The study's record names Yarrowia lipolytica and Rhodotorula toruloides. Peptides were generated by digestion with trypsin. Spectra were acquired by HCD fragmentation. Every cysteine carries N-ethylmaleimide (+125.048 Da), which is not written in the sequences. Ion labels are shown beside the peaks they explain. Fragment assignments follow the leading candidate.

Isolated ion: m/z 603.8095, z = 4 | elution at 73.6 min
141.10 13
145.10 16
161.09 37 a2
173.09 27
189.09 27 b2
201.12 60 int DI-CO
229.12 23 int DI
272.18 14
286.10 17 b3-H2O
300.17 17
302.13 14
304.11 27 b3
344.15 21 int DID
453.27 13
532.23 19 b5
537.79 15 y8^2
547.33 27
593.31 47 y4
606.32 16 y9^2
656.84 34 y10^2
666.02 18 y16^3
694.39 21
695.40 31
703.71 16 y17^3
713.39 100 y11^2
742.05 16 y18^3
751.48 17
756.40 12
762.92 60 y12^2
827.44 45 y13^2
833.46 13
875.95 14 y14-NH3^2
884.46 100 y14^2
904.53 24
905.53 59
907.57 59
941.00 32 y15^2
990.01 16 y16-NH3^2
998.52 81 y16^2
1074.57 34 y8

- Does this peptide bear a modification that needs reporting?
  No modification to report.

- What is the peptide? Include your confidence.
  TSDIDINEVITHPIRDPWYK, probability 99%